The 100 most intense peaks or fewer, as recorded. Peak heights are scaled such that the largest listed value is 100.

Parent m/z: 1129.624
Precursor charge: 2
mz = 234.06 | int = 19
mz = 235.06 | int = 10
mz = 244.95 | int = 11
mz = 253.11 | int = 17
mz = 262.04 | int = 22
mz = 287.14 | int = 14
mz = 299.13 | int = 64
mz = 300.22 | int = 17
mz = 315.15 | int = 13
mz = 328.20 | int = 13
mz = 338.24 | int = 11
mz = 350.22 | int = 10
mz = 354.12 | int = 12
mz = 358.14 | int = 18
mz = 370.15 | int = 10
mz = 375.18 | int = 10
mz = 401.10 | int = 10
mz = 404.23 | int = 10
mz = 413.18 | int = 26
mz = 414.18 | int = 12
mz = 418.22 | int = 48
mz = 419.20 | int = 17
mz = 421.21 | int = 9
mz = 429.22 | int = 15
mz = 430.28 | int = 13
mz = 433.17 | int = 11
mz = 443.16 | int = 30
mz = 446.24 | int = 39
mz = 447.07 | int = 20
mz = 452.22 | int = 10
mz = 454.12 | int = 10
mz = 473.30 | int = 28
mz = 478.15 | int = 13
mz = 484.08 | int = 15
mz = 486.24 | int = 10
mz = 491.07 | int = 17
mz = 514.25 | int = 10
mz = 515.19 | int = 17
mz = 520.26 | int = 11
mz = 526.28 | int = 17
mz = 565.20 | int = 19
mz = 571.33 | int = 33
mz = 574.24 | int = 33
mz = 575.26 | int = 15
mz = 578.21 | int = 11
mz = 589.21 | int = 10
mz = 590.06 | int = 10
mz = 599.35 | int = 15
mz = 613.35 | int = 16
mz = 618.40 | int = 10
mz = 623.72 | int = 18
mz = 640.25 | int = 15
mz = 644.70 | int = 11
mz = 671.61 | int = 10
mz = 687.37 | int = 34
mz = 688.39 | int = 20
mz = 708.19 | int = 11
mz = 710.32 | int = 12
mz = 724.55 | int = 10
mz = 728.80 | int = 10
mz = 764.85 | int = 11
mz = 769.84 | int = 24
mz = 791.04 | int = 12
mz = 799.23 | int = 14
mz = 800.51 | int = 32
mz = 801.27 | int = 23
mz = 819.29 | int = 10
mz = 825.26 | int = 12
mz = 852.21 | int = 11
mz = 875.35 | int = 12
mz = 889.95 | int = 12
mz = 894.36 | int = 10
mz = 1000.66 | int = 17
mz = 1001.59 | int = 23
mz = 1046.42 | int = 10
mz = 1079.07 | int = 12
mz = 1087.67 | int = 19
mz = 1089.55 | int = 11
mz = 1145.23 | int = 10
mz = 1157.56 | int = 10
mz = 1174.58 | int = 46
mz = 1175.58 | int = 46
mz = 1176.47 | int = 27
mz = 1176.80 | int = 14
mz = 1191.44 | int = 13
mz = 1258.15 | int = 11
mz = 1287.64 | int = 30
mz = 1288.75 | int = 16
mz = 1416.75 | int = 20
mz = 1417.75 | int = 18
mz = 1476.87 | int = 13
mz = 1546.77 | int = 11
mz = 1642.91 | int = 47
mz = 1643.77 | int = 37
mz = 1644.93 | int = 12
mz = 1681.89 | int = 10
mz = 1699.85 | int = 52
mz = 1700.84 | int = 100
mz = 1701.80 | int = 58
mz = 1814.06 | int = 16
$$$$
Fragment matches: 473.30 [y4], 574.24 [y5], 687.37 [y6], 800.51 [y7], 1000.66 [y9], 1087.67 [y10], 1174.58 [y11], 1287.64 [y12], 1416.75 [y13], 1642.91 [y15], 1699.85 [y16], 299.13 [b3], 446.24 [b4], 1157.56 [y11-NH3], 1681.89 [y16-H2O], 429.22 [b4-NH3], 599.35 [b6-NH3], 418.22 [a4], 575.26 [y5 isotope], 1288.75 [y12 isotope], 1417.75 [y13 isotope], 1643.77 [y15 isotope]
Top hit: ALNFIGPEEISSTVILTALNR
Est. probability: 99%
Source protein: Phytoene dehydrogenase (Tery_4011, Q10XJ3)
Location: 175-195

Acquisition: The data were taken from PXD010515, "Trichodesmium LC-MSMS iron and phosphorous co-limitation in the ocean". The sample under study is from Trichodesmium erythraeum IMS101. Conditions of this sample: strain: IMS101. Protein digestion was performed with trypsin. Measured on Orbitrap Fusion. Fragments were measured at unit resolution, so match them within 0.5 m/z.